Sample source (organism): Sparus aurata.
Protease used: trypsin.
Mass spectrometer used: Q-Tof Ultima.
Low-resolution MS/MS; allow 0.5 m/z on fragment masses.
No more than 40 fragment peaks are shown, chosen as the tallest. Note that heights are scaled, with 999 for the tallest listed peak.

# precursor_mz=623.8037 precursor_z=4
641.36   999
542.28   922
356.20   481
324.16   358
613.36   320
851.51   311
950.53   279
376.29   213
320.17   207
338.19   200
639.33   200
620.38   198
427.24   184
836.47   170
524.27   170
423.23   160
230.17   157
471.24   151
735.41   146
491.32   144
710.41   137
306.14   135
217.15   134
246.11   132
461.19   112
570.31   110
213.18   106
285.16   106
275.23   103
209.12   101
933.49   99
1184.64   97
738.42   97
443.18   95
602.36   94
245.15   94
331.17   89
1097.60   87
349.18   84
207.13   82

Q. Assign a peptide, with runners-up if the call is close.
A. {"AFHADVPLVLMNSFNTDEDTKK": "99%"}

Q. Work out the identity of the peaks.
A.
- 275.23: y(2)
- 338.19: b(3)-18
- 356.20: b(3)
- 376.29: y(3)
- 427.24: b(4)
- 491.32: y(4)
- 524.27: b(5)-18
- 542.28: b(5)
- 602.36: y(5)-18
- 613.36: a(6)
- 620.38: y(5)
- 641.36: b(6)
- 710.41: a(7)
- 735.41: y(6)
- 738.42: b(7)
- 836.47: y(7)
- 851.51: b(8)
- 933.49: y(8)-17
- 950.53: y(8) or b(9)
- 1097.60: y(9)
- 1184.64: y(10)

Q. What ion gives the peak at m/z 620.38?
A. The ion y(5) accounts for m/z 620.38: the last 5 residues (EDTKK), charge 1+.